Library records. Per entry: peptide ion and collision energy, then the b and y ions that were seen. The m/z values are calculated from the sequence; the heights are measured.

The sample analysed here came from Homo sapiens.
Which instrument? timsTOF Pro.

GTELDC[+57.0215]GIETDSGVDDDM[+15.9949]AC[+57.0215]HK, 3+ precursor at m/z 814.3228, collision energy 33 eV
* (401.2031, 999) [b4]
* (446.6680, 661) [y7^2]
* (516.2300, 317) [b5]
* (676.2607, 186) [b6]
* (683.2559, 386) [y12^2]
* (798.3010, 613) [y14^2]
* (846.3662, 386) [b8]
* (883.3538, 627) [y16^2]
* (963.3691, 964) [y17^2]
* (975.4088, 338) [b9]
* (1020.8826, 469) [y18^2]
* (1077.4247, 475) [y19^2]
* (1106.4241, 234) [y9]
* (1141.9459, 620) [y20^2]

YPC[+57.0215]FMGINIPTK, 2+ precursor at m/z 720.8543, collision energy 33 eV
* (248.1605, 881) [y2]
* (345.2133, 419) [y3]
* (421.1540, 774) [b3]
* (458.2973, 290) [y4]
* (568.2224, 902) [b4]
* (699.2629, 634) [b5]
* (742.4457, 784) [y7]
* (873.4863, 999) [y8]
* (983.4114, 505) [b8]
* (1020.5547, 279) [y9]
* (1096.4955, 634) [b9]
* (1180.5853, 354) [y10]

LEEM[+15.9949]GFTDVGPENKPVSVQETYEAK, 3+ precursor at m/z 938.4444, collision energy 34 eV
* (243.1339, 533) [b2]
* (519.2119, 461) [b4]
* (576.2334, 208) [b5]
* (625.8168, 644) [y11^2]
* (689.8643, 999) [y12^2]
* (723.3018, 350) [b6]
* (740.3461, 320) [y6]
* (782.3534, 335) [b14^2]
* (824.3495, 390) [b7]
* (888.4442, 487) [y16^2]
* (937.9783, 406) [y17^2]
* (939.3764, 502) [b8]
* (1046.0156, 340) [y19^2]
* (1054.5051, 218) [y9]
* (1095.4663, 157) [b10]
* (1148.0605, 218) [y21^2]
* (1221.5782, 375) [y22^2]
* (1250.6263, 243) [y11]

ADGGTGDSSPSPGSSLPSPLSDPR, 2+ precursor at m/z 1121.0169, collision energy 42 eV
* (272.1717, 749) [y2]
* (387.1987, 849) [y3]
* (474.2307, 679) [y4]
* (574.2103, 749) [b7]
* (587.3148, 509) [y5]
* (684.3675, 999) [y6]
* (748.2744, 430) [b9]
* (868.4523, 230) [y8]
* (932.3592, 509) [b11]
* (1373.5815, 889) [b16]
* (1493.7594, 509) [y15]